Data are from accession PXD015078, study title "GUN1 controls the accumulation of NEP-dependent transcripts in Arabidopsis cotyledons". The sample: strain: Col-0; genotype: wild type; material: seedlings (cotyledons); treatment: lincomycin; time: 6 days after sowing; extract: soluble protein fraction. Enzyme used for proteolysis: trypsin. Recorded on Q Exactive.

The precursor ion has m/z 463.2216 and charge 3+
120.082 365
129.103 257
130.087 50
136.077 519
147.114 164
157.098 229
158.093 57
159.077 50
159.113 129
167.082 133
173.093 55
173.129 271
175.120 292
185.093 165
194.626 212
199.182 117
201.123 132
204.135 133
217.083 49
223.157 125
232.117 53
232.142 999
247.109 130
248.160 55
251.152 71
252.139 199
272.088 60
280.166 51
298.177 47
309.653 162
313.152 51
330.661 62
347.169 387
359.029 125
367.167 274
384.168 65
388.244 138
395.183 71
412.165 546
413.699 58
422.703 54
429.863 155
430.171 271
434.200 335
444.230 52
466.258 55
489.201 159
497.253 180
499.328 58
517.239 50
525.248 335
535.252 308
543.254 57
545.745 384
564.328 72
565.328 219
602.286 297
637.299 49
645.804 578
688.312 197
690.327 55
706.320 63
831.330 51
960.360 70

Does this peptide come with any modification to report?
No, none to report.

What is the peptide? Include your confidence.
PSLIEDDDDGRR, 99%

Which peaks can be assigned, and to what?
* 157.098 = a2
* 158.093 = y1-NH3
* 167.082 = b2-H2O
* 175.120 = y1
* 185.093 = b2
* 194.626 = y3²⁺
* 252.139 = y4²⁺
* 280.166 = b3-H2O
* 298.177 = b3
* 309.653 = y5²⁺
* 367.167 = y6²⁺
* 388.244 = y3
* 489.201 = y8²⁺
* 545.745 = y9²⁺
* 602.286 = y10²⁺
* 645.804 = y11²⁺
* 831.330 = y7-NH3

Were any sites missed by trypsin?
Total missed: 1 (after R11).